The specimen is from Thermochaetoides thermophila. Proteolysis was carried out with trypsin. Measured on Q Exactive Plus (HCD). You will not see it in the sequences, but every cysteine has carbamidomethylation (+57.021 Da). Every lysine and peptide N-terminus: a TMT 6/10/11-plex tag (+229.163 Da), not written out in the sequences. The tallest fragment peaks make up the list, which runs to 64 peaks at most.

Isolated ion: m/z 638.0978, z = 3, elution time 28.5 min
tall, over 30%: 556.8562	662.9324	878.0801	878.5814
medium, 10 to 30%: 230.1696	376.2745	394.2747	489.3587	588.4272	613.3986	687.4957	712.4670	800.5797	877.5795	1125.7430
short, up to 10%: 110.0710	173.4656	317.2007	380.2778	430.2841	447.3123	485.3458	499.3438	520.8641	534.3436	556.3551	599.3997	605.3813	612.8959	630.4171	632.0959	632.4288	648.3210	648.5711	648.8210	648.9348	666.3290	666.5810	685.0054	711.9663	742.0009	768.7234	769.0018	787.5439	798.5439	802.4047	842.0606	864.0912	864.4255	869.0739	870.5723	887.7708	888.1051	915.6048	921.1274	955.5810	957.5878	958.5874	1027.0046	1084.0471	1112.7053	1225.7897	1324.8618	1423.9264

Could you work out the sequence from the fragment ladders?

The precursor at m/z 638.0978, charge 3+, has a neutral mass of 1911.272 Da.

y series, C-terminal residue first, counted from water plus a proton (19.018):
y1 376.2745: +357.2567 = K(+229.16)
y2 489.3587: +113.0842 = L/I
y3 588.4272: +99.0685 = V
y4 687.4957: +99.0685 = V
y5 800.5797: +113.0840 = L/I
y6 915.6048: +115.0251 = D
y8 1125.7430: +210.1382 = maybe L/I + P; order not shown
Last y ion to whole peptide (MH+): 786.54 = a gap, not read here

b series, read from the N-terminus, starting from a proton (1.007):
b1 317.2007: +316.1934 = S with the terminal +229.16
b2 430.2841: +113.0834 = L/I
b3 787.5439: +357.2598 = K(+229.16)
b? 1112.7053: +325.1614 = a gap, not read here
b? 1225.7897: +113.0844 = L/I
b? 1324.8618: +99.0721 = V
b? 1423.9264: +99.0646 = V
(MH+ - H2O) less the final b ion: 470.34 = maybe K(+229.16) + L/I; order not shown

Combined: SLK[210.1382]DLVVLK. These steps give only the mass of each gap. Each L may be isoleucine.

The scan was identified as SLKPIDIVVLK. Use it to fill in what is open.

- PI: calculated 210.137, observed 210.1382
Calculated mass 1911.274 Da; observed 1911.272 Da.

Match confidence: confident
Peak labels:
376.27	y1+
489.36	y2+
588.43	y3+
687.50	y4+
800.58	y5+
915.60	y6+
1125.74	y8+
742.00	y9++
798.54	y10++
317.20	b1+
430.28	b2+
787.54	b3+
394.27	b3++
499.34	b5++
1112.71	b6+
556.86	b6++
1225.79	b7+
613.40	b7++
1324.86	b8+
662.93	b8++
1423.93	b9+
712.47	b9++
769.00	b10++
632.10	prec-H2O+++
230.17	cleaved tag
632.43	prec-H2O+++ iso1